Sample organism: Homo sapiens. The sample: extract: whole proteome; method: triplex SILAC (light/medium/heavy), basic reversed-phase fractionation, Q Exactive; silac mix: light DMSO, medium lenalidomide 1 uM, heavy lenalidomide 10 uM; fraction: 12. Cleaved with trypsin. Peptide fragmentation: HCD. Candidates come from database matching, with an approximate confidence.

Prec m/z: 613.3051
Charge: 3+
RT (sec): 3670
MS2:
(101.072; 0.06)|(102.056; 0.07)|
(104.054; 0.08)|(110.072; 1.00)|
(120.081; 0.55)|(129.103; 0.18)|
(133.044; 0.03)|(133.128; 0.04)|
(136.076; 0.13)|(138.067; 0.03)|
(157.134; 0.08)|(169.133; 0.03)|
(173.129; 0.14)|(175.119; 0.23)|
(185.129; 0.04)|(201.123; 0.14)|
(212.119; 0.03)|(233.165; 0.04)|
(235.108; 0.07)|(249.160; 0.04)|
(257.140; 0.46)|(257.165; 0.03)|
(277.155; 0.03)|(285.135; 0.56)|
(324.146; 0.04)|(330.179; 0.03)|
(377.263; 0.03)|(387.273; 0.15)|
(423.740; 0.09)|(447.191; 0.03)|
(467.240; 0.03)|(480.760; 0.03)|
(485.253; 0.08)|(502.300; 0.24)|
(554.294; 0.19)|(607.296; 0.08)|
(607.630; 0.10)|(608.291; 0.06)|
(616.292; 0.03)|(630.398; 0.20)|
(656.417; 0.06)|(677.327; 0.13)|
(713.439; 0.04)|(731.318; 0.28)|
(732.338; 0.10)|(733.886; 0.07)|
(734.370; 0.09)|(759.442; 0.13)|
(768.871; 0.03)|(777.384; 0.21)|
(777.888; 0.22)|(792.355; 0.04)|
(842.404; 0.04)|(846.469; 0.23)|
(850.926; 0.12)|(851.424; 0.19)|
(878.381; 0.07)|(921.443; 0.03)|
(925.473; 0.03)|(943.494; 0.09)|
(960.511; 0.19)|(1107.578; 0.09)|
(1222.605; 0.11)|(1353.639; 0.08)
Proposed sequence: HFSIMDFNSEKDIVR
How sure: confident
Elemental formula: C81H124N22O25S | Theoretical neutral mass: 1836.8829 Da | Share of listed intensity explained: 84% | Bond coverage: 12 of 14 | Protein match: Dynamin-binding protein (DNMBP, Q6XZF7) | Taxon: Homo sapiens | Order not fixed by the main ion series: S3-I4, I13-V14
Fragment ions: 102.06 imm(E) | 104.05 imm(M) | 110.07 imm(H) | 120.08 imm(F) | 173.13 int(SI-CO) | 175.12 y(1) | 201.12 int(SI) | 235.11 int(FS) | 257.14 a(2) | 257.17 y(2)-NH3 | 285.14 b(2) | 387.27 y(3) | 423.74 y(7)++ | 447.19 int(SIMD) | 467.24 b(4)-H2O | 480.76 y(8)++ | 485.25 b(4) | 502.30 y(4) | 554.29 y(9)++ | 607.30 parent-H2O+++ | 607.63 parent-NH3+++ | 616.29 b(5) | 630.40 y(5) | 677.33 y(11)++ | 731.32 b(6) | 759.44 y(6) | 768.87 y(13)-NH3++ | 777.38 y(13)++ | 777.89 y(13)++ iso1 | 842.40 y(14)-NH3++ | 846.47 y(7) | 850.93 y(14)++ | 851.42 y(14)++ iso1 | 878.38 b(7) | 943.49 y(8)-NH3 | 960.51 y(8) | 1107.58 y(9) | 1222.61 y(10) | 1353.64 y(11)